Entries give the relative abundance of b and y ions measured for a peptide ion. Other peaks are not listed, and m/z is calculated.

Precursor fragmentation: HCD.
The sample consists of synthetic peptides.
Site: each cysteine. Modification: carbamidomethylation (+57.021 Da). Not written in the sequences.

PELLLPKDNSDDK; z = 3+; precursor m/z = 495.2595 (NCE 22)
- 629.338  100% <y11++>
- 262.140  94% <y2>
- 611.819  93% <b11++>
- 693.859  54% <y12++>
- 227.103  53% <b2>
- 459.712  44% <y8++>
- 572.796  29% <y10++>
- 566.355  28% <b5>
- 340.187  28% <b3>
- 453.271  27% <b4>
- 516.254  25% <y9++>
- 693.269  17% <y6>
- 147.113  13% <y1>
- 918.416  13% <y8>
- 669.333  12% <b12++>
- 453.768  8% <b8++>
- 578.242  7% <y5>
- 821.364  3% <y7>
- 396.255  3% <b7++>
- 510.790  3% <b9++>
- 663.408  2% <b6>
- 1031.500  2% <y9>
- 464.199  2% <y4>
- 377.167  1% <y3>

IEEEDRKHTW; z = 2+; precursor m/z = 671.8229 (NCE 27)
- 900.442  100% <b7>
- 569.778  92% <b9++>
- 1037.501  73% <b8>
- 1100.512  70% <y8>
- 550.760  58% <y8++>
- 615.281  50% <y9++>
- 306.145  49% <y2>
- 443.204  40% <y3>
- 243.134  36% <b2>
- 486.238  34% <y7++>

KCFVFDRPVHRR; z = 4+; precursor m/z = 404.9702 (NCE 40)
- 175.119  100% <y1>
- 332.704  13% <y5++>
- 410.754  11% <y6++>
- 541.802  10% <y8++>
- 664.400  8% <y5>
- 591.336  7% <y9++>
- 468.268  7% <y7++>
- 468.279  7% <y3>
- 664.870  3% <y10++>